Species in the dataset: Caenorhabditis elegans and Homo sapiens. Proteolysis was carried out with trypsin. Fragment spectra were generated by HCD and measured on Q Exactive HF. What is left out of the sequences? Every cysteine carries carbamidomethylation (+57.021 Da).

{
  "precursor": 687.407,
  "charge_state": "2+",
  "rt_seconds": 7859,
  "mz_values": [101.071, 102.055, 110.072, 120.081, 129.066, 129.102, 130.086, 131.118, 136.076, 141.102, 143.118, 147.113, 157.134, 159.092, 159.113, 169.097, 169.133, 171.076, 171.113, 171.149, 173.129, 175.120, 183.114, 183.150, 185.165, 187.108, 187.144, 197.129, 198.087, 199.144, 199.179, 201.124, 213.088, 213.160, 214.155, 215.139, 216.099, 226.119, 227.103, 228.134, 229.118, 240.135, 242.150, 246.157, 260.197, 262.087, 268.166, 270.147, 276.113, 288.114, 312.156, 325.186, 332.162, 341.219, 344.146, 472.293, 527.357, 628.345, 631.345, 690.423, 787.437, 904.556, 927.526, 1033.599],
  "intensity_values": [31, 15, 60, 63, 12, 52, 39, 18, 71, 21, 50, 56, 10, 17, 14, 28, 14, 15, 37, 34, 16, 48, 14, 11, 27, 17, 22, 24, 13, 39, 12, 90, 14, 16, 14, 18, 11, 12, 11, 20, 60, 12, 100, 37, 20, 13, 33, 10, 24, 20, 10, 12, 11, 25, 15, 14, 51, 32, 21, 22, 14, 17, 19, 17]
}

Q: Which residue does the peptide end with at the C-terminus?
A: Residue: lysine (K).

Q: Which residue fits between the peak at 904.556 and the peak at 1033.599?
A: gap=129.043; residue=glutamate (E); residue mass=129.043

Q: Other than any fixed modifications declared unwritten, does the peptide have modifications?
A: No reportable modification.

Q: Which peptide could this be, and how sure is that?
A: GAIVETIYPAVIK (near certain)

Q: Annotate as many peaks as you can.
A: a2 = 101.071; imm E = 102.055; b2 = 129.066; y1-H2O = 129.102; y1-NH3 = 130.086; imm Y = 136.076; y1 = 147.113; a3 = 214.155; b3 = 242.150; y2 = 260.197; internal-PAV = 268.166; internal-YPA = 332.162; b4 = 341.219; y5 = 527.357; y6 = 690.423; y8 = 904.556; y9 = 1033.599

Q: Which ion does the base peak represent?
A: m/z: 242.150 | Ion: b3 | Description: the first 3 residues (GAI), charge 1+

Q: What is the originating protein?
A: Serine/threonine-protein phosphatase 2A regulatory subunit pptr-1 (pptr-1, O18178, Caenorhabditis elegans), residues 130 to 142.

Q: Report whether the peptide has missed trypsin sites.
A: Count: 0.